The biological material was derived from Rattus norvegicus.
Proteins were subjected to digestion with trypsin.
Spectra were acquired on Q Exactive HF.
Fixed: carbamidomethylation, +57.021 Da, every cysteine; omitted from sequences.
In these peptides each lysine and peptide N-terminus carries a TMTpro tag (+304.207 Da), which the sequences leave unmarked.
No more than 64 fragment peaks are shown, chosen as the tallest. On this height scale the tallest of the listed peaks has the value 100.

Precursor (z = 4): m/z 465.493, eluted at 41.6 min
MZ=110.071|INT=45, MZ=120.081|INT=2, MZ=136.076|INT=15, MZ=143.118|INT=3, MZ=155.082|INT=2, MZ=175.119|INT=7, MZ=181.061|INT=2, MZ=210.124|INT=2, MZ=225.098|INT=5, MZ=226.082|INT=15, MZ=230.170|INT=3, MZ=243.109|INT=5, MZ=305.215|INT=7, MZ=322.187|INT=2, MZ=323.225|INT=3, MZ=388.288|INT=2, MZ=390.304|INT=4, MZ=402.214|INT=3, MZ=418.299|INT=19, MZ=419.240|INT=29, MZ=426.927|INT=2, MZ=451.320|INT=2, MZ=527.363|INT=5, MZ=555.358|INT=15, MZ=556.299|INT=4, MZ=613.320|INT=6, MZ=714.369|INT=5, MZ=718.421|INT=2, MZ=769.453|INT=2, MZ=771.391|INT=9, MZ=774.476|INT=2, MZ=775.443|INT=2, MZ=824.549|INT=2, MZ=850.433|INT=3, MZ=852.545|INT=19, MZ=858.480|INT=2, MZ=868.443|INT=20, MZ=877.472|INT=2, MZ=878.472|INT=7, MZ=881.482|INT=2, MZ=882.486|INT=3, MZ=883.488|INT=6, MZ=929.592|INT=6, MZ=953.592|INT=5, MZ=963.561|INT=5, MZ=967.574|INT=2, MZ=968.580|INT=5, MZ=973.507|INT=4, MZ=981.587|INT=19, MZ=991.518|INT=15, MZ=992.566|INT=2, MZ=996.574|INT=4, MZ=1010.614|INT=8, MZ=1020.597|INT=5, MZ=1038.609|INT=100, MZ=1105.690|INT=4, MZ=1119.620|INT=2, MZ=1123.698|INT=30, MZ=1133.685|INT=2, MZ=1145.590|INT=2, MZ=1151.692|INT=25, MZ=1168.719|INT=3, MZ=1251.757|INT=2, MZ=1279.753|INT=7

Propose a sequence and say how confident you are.
LHYGTDPGTGHPFR
Reliability: 0.99

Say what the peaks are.
H immonium at 110.071; F immonium at 120.081; Y immonium at 136.076; int(PG) at 155.082; y1 at 175.119; y3++ at 210.124; intact tag at 305.215; y2 at 322.187; a1 at 390.304; y3-NH3 at 402.214; b1 at 418.299; y3 at 419.240; a2 at 527.363; b2 at 555.358; y4 at 556.299; y5 at 613.320; y6 at 714.369; b3 at 718.421; y7 at 771.391; b4 at 775.443; y8-H2O at 850.433; b5-H2O at 858.480; y8 at 868.443; b6-H2O at 973.507; b6 at 991.518; b8 at 1145.590

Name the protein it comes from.
FAD synthase (rCG_62600, A6J6F7), residues 132 to 145 (shared; other genes: 1).

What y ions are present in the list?
y1, y2, y3, y4, y5, y6, y7 and y8.

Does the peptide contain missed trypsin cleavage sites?
No, none.